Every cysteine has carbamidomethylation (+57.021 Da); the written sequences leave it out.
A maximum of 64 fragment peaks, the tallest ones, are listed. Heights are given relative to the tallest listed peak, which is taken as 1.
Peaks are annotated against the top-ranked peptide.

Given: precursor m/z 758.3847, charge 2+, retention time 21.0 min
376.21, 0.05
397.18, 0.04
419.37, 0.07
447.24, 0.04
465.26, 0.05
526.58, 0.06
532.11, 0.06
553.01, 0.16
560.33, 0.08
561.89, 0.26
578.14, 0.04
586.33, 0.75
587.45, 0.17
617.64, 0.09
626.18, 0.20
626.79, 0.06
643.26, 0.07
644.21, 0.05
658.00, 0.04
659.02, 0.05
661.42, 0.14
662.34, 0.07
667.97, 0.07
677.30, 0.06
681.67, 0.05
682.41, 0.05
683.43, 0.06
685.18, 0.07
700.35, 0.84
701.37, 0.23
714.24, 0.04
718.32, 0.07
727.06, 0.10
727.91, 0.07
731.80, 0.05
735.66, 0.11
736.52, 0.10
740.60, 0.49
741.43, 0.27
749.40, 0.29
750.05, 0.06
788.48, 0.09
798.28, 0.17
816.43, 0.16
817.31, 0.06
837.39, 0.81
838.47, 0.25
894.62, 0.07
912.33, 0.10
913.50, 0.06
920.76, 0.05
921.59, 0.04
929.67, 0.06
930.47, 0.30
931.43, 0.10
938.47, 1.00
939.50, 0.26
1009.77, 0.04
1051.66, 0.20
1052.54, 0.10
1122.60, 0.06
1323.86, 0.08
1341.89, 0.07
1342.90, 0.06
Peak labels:
mz,ion
586.33,y5
700.35,y6 +N
837.39,y7 +H
419.37,y7 2+
938.47,y8 +T
1051.66,y9 +L
1122.60,y10 +A
561.89,y10 2+
626.18,y11 2+ +E
465.26,b4
578.14,b5 +L
816.43,b7 +TH
930.47,b8 +N
682.41,y6-H2O
683.43,y6-NH3
553.01,y10-H2O 2+
376.21,b3-H2O
447.24,b4-H2O
560.33,b5-H2O
798.28,b7-H2O
912.33,b8-H2O
749.40,p-H2O 2+
587.45,y5 iso1
701.37,y6 iso1
817.31,b7 iso1
838.47,y7 iso1
931.43,b8 iso1
939.50,y8 iso1
1052.54,y9 iso1
Call: YTEALTHNPNSIR, firm, 99%
Modified residues: none | Elemental formula: C65H102N20O22 | Calculated mass: 1514.7478 Da | Mass error: +4.7 ppm | Matched intensity: 70% | Protein: TPR-repeat-containing chaperone protein DNAJ, putative (Tb07.28B13.340, Q57WH8) | Residues: 66-78 | Protein's organism: Trypanosoma brucei | Precursor neutral mass: 1514.755 Da | Order not shown by the fragments: Y1-T2, P9-R13

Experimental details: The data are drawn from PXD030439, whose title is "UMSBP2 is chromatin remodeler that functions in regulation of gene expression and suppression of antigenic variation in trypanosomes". The sample comes from Trypanosoma brucei. Recorded for this sample: material: cell lysate; treatment: affinity pull-down with TbUMSBP2 bait; extract: high-salt eluate, SDS-PAGE gel band, tryptic digest. The protease used was trypsin. Measured on LTQ Orbitrap (CID). Fragment masses are of low resolution, good to about 0.5 m/z.